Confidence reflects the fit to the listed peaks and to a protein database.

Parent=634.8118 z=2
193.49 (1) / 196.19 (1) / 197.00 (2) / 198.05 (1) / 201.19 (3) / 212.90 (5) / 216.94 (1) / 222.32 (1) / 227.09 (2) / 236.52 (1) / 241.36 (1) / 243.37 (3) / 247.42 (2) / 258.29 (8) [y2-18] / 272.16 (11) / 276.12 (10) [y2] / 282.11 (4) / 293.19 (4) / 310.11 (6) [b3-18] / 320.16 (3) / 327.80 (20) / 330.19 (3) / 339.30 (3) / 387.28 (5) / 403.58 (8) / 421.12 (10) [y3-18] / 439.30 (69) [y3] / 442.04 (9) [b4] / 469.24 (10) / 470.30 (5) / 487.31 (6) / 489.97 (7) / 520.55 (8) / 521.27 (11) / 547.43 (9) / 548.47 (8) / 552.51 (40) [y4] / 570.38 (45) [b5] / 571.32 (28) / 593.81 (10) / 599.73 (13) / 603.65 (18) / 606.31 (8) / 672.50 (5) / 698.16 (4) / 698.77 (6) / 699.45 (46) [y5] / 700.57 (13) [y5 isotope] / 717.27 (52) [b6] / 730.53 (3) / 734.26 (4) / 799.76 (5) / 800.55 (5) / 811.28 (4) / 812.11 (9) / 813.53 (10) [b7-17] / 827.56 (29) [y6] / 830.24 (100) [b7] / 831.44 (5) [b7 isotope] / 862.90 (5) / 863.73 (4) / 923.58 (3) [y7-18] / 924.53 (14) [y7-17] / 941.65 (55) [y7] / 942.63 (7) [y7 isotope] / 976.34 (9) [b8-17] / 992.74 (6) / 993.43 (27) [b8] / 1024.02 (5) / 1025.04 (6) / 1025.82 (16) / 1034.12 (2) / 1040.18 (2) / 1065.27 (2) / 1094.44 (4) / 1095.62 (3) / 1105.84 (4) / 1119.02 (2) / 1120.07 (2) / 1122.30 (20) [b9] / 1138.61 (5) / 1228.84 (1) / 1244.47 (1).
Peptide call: [Formyl]-DALNQFLYEK, 85%
PTMs: formylation on the N-terminus | Calculated mass: 1267.6085 Da | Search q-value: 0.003 | Source protein: Ribonuclease J2 (rnjB, O31760)

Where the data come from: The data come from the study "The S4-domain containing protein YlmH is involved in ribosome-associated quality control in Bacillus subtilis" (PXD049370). This sample is of Bacillus subtilis subsp. subtilis str. 168 origin. Enzyme used for proteolysis: trypsin. Instrument of acquisition: Q Exactive Plus. Fragments were measured at unit resolution, so match them within 0.5 m/z.